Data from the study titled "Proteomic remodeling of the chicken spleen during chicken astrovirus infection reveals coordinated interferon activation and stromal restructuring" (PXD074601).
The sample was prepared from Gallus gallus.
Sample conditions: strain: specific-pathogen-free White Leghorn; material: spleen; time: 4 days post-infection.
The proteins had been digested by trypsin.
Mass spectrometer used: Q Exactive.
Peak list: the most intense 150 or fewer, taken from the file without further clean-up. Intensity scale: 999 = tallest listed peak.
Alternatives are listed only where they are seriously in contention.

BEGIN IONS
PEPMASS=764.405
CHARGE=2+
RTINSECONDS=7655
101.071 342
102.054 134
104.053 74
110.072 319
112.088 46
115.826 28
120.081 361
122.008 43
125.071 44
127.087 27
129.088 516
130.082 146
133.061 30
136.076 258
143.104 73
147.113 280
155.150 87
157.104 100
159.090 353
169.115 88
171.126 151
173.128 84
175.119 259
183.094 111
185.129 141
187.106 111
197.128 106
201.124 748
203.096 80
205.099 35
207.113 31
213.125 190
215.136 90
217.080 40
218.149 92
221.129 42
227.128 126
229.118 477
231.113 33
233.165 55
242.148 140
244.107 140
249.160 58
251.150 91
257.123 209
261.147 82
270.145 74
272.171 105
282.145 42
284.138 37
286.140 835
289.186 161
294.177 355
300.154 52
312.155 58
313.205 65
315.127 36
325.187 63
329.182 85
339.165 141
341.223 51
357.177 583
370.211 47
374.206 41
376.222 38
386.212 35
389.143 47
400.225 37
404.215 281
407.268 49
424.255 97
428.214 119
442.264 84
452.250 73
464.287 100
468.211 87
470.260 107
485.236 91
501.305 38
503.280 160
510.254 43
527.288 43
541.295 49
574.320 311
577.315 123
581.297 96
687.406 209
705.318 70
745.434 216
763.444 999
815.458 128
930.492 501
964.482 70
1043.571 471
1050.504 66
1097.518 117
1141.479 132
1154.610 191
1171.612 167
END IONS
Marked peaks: 101.071 (imm Q) | 147.113 (y1+) | 185.129 (internal-LA) | 201.124 (a2+) | 218.149 (y2+) | 229.118 (b2+) | 242.148 (internal-QL) | 257.123 (internal-GAQ) | 286.140 (b3+) | 289.186 (y3+) | 329.182 (a4+) | 339.165 (b4-H2O+) | 357.177 (b4+) | 370.211 (internal-LGAQ) | 404.215 (y4+) | 428.214 (internal-AQLD) | 468.211 (b5-NH3+) | 470.260 (internal-LDQL) | 485.236 (b5+) | 503.280 (y5+) | 574.320 (y6+) | 577.315 (y11-H2O++) | 581.297 (b6-NH3+) | 687.406 (y7+) | 815.458 (y8+) | 930.492 (y9+) | 1043.571 (y10+) | 1154.610 (y11-NH3+)
Best candidate: DLGAQLDQLAVDAAK, 0.99
Mods: none
Formula: C65H110N18O24
Explained intensity: 47%
From protein: Arf-GAP with coiled-coil, ANK repeat and PH domain-containing protein 2 (ACAP2, Q5ZK62)
Residues: 219-233
Precursor neutral mass: 1526.795 Da
Residues whose order the peaks leave open: D1-L2